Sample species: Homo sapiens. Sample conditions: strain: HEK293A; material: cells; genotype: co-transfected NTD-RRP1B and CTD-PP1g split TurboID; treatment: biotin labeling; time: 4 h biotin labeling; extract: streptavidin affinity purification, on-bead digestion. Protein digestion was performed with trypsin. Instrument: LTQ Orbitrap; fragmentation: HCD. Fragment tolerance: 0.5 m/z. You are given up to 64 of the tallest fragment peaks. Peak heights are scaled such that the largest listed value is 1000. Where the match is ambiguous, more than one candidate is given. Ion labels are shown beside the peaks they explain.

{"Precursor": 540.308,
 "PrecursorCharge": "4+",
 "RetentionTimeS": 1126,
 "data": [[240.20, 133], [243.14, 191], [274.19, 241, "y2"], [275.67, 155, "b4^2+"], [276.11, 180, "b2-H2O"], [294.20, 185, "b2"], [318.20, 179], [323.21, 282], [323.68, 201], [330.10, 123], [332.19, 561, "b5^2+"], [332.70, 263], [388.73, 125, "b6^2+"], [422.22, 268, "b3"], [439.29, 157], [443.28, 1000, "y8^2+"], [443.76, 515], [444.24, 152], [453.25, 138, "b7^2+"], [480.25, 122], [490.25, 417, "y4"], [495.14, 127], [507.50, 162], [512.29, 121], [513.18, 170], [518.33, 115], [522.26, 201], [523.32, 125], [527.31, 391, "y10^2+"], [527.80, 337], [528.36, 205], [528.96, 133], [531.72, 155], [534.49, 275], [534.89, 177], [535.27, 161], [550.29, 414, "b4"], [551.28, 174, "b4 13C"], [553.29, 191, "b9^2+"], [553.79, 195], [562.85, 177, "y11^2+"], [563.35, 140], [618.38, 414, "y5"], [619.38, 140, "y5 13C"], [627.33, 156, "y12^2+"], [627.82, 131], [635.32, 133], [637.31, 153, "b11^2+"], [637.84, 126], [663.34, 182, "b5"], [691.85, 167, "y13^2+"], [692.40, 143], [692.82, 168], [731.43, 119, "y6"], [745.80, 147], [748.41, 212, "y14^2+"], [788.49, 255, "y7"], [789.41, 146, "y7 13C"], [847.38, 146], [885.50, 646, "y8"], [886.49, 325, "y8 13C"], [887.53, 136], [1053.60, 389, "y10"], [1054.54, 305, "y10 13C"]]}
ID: RHQKIIEEAPAPGIKSEVR
Est. probability: 99%
Other possibilities: none close
Mods: none
Elemental formula: C94H160N30O28
Monoisotopic mass: 2157.2018 Da
Intensity explained: 57%
Bonds covered: 14 of 18
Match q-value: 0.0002
From protein: Methylcrotonoyl-CoA carboxylase subunit alpha, mitochondrial (MCCC1, Q96RQ3)
Species: Homo sapiens
Stretches of unproven order: R1-H2, P10-A11, S16-E17, V18-R19